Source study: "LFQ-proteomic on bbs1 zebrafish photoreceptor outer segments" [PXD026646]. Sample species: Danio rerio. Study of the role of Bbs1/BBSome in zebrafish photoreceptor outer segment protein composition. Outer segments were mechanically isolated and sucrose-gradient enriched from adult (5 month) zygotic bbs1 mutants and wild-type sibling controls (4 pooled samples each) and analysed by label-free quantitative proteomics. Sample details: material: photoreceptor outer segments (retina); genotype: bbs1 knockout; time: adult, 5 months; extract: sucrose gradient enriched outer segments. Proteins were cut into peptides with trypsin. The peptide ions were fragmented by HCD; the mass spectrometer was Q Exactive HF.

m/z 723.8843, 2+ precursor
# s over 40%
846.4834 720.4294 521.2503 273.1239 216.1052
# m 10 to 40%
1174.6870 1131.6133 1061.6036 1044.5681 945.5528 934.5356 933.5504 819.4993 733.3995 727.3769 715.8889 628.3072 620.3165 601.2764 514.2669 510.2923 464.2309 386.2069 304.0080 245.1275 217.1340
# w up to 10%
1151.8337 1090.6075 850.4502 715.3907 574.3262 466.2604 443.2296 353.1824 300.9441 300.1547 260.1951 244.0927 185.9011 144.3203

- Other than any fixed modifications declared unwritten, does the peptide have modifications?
  The answer is no.

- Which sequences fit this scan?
  SDIGEVLLVGGMTR
Confidence: 0.99

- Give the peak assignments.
  IGE internal (300.15) | y4 (464.23) | y5 (521.25) | b6 (601.28) | y6 (620.32) | y7-H2O (715.39) | y7 (733.40) | y8 (846.48) | y9 (945.55) | y11 (1131.61)

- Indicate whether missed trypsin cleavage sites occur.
  Missed cleavages: none.